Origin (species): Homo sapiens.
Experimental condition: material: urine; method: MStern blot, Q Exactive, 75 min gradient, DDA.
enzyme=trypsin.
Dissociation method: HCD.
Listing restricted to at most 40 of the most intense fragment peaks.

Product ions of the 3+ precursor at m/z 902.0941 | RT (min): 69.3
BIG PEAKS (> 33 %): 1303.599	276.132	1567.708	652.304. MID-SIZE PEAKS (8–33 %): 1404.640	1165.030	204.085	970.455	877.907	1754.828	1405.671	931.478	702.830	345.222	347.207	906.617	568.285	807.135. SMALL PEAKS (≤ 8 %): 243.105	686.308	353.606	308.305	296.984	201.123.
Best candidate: AGFVGGQFWSVYTPC(+57.02)DTQNKDAVR selected as M+1 (90%)
Modifications: carbamidomethylation on C15 | Formula: C120H175N33O37S | Intensity explained: 71% | Cleavages seen: 7 of 23 | Protein match: Dipeptidase 1 (DPEP1, P16444) | Protein's organism: Homo sapiens | Neutral mass: 2703.260 Da (M+1 peak)
Peak annotations: 243.105 (internal QN); 276.132 (b3); 345.222 (y3); 652.304 (y11 2+); 702.830 (y12 2+); 970.455 (y16 2+); 1165.030 (y20 2+); 1303.599 (y11); 1404.640 (y12); 1567.708 (y13)